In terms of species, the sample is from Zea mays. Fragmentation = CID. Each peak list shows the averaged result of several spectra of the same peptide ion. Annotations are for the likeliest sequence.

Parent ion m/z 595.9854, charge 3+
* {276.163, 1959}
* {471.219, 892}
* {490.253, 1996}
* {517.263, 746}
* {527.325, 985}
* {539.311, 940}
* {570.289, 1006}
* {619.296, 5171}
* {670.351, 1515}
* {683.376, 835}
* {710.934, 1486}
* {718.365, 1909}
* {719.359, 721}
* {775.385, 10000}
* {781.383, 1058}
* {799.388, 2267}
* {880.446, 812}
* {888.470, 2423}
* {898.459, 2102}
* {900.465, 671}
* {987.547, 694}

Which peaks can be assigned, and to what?
276.163: y(2) +TR | 490.253: y(4) +VD | 619.296: y(5) +E | 718.365: y(6) +V | 775.385: y(7) +G | 888.470: y(8) +L | 539.311: b(5) | 670.351: b(6) +M | 799.388: b(7) +E | 898.459: b(8) +V | 781.383: b(7)-H2O | 880.446: b(8)-H2O | 471.219: internal PLME | 570.289: internal PLMEV | 683.376: internal PLMEVL | 719.359: y(6) isotope

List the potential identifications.
LSQPLMEVLGVEVDTR
Confidence in the match: secure

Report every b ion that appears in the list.
b5, b6, b7 and b8.

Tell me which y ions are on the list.
y2, y4, y5, y6, y7 and y8.

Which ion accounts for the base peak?
The annotation at m/z 775.385 is y(7), which stands for the last 7 residues (GVEVDTR), charge 1+.

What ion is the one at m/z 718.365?
At m/z 718.365 the ion is y(6), which denotes the last 6 residues (VEVDTR), charge 1+.